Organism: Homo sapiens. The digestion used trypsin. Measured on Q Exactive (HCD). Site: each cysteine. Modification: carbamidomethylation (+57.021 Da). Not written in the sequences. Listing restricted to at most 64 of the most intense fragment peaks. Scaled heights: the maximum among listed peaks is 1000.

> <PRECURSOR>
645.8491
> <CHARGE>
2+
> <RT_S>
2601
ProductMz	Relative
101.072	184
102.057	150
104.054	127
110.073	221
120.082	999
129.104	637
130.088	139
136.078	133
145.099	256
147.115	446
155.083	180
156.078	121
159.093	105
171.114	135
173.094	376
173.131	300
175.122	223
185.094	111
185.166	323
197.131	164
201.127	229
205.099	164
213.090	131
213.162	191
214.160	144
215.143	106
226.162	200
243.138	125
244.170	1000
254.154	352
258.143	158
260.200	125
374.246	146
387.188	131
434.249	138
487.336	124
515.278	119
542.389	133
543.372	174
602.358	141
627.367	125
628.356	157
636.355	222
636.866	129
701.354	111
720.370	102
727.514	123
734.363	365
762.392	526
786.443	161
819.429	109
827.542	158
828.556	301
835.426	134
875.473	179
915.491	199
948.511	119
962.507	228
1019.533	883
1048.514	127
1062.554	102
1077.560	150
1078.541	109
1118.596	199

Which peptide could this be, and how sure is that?
#1 ATVGSICDLNLK, probability 0.99

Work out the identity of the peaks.
129.104 y1-H2O, 130.088 y1-NH3, 145.099 a2, 147.115 y1, 155.083 b2-H2O, 173.094 b2, 244.170 a3, 254.154 b3-H2O, 260.200 y2, 374.246 y3, 487.336 y4, 602.358 y5, 762.392 y6, 875.473 y7, 962.507 y8, 1019.533 y9, 1118.596 y10

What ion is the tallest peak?
At m/z 244.170 the ion is a3, which denotes the first 3 residues (ATV), charge 1+, minus CO.

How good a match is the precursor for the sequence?
The calculated m/z comes out at 645.8397, for an error of +14.5 ppm.